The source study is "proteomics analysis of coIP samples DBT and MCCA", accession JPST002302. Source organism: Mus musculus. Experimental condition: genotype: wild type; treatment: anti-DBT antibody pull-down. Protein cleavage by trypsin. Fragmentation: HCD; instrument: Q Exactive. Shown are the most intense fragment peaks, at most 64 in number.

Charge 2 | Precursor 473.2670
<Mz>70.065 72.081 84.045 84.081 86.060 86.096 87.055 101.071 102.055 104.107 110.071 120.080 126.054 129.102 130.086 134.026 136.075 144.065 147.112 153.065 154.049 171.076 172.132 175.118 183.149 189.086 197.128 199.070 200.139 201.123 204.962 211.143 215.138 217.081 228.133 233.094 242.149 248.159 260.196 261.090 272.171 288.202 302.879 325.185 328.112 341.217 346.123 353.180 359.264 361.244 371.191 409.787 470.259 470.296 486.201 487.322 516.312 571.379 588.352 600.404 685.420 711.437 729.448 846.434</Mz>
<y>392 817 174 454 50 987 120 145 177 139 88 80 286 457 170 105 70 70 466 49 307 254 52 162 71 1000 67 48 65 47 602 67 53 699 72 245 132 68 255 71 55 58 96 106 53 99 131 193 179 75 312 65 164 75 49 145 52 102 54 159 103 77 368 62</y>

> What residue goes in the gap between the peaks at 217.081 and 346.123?
A difference of 129.042 is observed; it matches glutamate (E), residue mass 129.043.

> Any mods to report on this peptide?
None.

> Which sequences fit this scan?
SEEIQVIK (almost certain)

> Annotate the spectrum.
72.081 → immonium V
84.045 → immonium E-H2O
84.081 → immonium K-NH3
86.096 → immonium L/I
101.071 → immonium Q
102.055 → immonium E
129.102 → y1-H2O
130.086 → y1-NH3
147.112 → y1
189.086 → a2
199.070 → b2-H2O
200.139 → QV-CO internal
217.081 → b2
228.133 → QV internal
242.149 → IQ internal
260.196 → y2
328.112 → b3-H2O
341.217 → IQV internal
346.123 → b3
353.180 → EIQ-H2O internal
359.264 → y3
371.191 → EIQ internal
470.259 → EIQV internal
470.296 → y4-NH3
487.322 → y4
600.404 → y5
711.437 → y6-H2O
729.448 → y6

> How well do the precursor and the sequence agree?
Taking 473.2662 as the calculated m/z, the error equals +1.7 ppm.

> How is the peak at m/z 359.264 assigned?
Peak m/z 359.264 -> y3: the last 3 residues (VIK), charge 1+.

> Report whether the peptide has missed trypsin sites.
None were missed.

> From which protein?
von Willebrand factor A domain-containing protein 8 (Vwa8, Q8CC88), residues 613 to 620.